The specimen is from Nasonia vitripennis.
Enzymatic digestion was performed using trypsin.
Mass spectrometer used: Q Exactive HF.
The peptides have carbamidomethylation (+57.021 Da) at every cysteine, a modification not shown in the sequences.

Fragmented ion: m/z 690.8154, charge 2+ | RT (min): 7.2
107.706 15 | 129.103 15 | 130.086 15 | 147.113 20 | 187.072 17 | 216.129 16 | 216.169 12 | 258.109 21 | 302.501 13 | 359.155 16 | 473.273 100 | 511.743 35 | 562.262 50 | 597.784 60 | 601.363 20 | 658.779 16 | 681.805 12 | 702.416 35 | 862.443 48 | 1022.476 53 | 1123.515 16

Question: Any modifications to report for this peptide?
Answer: No, nothing to report.

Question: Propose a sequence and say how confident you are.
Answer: ADATCCTKPTGAK
Assignment confidence: 0.99

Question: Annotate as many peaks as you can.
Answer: y5 = 473.27 | y11++ = 597.78 | y9 = 1022.48 | y10++ = 562.26 | y8 = 862.44 | y7 = 702.42 | y9++ = 511.74 | b3 = 258.11 | y6 = 601.36 | y1 = 147.11 | b2 = 187.07 | b4 = 359.16 | y10 = 1123.52 | y1-H2O = 129.10 | y1-NH3 = 130.09 | precursor-H2O++ = 681.81